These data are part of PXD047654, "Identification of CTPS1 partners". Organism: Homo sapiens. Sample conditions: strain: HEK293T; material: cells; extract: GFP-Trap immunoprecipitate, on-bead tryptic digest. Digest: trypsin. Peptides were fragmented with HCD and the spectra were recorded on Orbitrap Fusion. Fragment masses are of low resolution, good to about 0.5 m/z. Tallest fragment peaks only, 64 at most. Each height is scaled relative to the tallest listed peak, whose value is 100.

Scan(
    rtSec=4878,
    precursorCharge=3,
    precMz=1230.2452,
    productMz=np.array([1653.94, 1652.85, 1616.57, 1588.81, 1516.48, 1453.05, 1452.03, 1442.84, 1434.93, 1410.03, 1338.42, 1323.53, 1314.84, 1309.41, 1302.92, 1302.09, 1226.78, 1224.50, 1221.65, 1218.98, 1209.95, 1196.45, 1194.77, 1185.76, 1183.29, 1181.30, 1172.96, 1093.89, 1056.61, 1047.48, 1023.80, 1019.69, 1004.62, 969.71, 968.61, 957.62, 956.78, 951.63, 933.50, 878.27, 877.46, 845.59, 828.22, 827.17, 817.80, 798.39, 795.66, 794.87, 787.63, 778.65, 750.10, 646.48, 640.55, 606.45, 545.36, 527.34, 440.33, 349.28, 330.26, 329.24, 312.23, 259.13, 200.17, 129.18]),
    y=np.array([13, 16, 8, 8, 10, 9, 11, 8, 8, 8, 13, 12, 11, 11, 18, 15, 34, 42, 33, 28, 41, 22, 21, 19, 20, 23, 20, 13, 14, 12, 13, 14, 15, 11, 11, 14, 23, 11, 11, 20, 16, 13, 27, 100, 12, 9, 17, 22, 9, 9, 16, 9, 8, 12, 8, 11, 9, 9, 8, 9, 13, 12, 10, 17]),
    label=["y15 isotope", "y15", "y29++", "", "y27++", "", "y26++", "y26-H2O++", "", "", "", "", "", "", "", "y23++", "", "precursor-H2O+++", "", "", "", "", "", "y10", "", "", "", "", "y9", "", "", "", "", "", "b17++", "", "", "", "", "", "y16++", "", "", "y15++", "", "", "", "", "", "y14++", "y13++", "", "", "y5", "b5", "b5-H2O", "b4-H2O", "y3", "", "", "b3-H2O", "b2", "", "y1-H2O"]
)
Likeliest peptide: EEAQSLEDLAGFKELFQTPGPSEESM[+15.9949]TDEKTTK (confidence 99%)
Chemical formula: C157H246N38O62S
Calculated mass: 3687.6985 Da
Precursor mass error: +4.1 ppm
Backbone bonds with an ion: 14 of 32
Taxon: Homo sapiens